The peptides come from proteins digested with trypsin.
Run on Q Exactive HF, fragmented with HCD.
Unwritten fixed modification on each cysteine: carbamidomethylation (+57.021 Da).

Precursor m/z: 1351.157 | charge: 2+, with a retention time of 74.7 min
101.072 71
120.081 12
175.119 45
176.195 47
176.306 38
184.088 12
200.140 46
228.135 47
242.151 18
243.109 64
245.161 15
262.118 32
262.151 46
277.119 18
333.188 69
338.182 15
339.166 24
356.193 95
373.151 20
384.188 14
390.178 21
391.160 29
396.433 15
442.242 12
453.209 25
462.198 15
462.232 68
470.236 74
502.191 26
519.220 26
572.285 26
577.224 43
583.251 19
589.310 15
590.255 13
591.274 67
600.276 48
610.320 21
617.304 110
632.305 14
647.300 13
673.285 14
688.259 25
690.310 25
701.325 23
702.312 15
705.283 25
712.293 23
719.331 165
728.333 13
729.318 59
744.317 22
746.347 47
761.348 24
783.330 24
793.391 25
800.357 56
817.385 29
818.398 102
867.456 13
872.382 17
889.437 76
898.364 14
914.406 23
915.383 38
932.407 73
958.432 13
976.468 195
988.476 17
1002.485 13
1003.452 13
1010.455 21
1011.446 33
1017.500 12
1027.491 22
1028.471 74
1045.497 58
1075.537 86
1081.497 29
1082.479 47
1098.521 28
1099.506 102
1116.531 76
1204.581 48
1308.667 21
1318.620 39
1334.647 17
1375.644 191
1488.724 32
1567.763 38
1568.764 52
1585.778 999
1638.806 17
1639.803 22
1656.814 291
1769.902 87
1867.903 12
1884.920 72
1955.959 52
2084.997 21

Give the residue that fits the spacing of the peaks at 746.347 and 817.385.
The gap is 71.038, which matches alanine (A), residue mass 71.037.

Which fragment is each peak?
mz,ion
175.12,y1 +R
262.15,y2 +S
333.19,y3 +A
462.23,y4 +E
591.27,y5 +E
719.33,y6 +Q
818.40,y7 +V
889.44,y8 +A
976.47,y9 +S
1075.54,y10 +V
1204.58,y11 +E
1318.62,y12 +N
1375.64,y13 +G
1488.72,y14 +I
1585.78,y15 +P
793.39,y15^2+
1656.81,y16 +A
1769.90,y17 +L
1884.92,y18 +D
1955.96,y19 +A
2085.00,y20 +E
228.14,b2 +NL
356.19,b3 +Q
470.24,b4 +N
617.30,b5 +F
746.35,b6 +E
817.39,b7 +A
932.41,b8 +D
1045.50,b9 +L
1116.53,b10 +A
701.33,y6-H2O
702.31,y6-NH3
1567.76,y15-H2O
1568.76,y15-NH3
1638.81,y16-H2O
1639.80,y16-NH3
1867.90,y18-NH3
338.18,b3-H2O
339.17,b3-NH3
453.21,b4-NH3
600.28,b5-NH3
728.33,b6-H2O
729.32,b6-NH3
800.36,b7-NH3
914.41,b8-H2O
915.38,b8-NH3
1027.49,b9-H2O
1028.47,b9-NH3
1098.52,b10-H2O
1099.51,b10-NH3
1308.67,b12-H2O
200.14,a2
442.24,a4
589.31,a5
1017.50,a9
242.15,int(LQ)
243.11,int(QN)
262.12,int(NF)
277.12,int(FE)
373.15,int(NFE-H2O)
390.18,int(QNF)
391.16,int(NFE)
462.20,int(NFEA)
519.22,int(QNFE)
610.32,int(PIGNEV)
101.07,Q immonium
120.08,F immonium

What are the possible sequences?
NLQNFEADLAPIGNEVSAVQEEASR
Estimated confidence: very strong

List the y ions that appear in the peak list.
y1, y2, y3, y4, y5, y6, y7, y8, y9, y10, y11, y12, y13, y14, y15, y16, y17, y18, y19 and y20.